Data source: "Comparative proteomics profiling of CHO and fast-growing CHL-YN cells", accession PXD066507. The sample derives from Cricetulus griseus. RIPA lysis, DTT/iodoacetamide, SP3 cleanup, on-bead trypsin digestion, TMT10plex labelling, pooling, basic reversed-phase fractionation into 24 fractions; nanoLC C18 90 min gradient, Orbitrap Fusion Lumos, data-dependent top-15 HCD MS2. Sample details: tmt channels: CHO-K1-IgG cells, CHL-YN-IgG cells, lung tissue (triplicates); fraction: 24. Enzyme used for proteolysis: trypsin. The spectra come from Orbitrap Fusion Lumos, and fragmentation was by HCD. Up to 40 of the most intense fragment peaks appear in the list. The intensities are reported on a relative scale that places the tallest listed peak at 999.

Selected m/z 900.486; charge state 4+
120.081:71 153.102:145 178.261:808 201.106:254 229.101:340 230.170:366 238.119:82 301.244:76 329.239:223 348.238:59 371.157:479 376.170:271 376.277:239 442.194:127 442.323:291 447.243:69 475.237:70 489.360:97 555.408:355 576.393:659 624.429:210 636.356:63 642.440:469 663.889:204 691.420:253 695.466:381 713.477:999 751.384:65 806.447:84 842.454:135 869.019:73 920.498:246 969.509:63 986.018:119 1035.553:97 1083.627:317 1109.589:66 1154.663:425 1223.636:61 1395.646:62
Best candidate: [+229.1629]-VIISAPSADAPMFVMGVNQDK[+229.1629]YDN[+0.9840]SLK[+229.1629] (99%)
Theoretical neutral mass: 3597.9031 Da
Matched intensity: 85%
Bonds covered: 18 of 26
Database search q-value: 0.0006
Ion assignments: 120.081: imm(F), 201.106: internal PM-28, 229.101: internal PM, 230.170: intact tag, 301.244: a1, 329.239: b1, 371.157: internal PSAD, 376.170: internal PMF, 376.277: y1, 442.194: internal PSADA, 442.323: b2, 475.237: internal PMFV, 489.360: y2, 555.408: b3, 576.393: y3, 624.429: b4-18, 636.356: internal DK[+229.1629]Y, 642.440: b4, 663.889: y7^2, 691.420: y4, 695.466: b5-18, 713.477: b5, 751.384: internal DK[+229.1629]YD, 806.447: y5, 842.454: y10^2, 920.498: y12^2, 969.509: y6, 986.018: y13^2, 1035.553: y14^2, 1083.627: b9, 1154.663: b10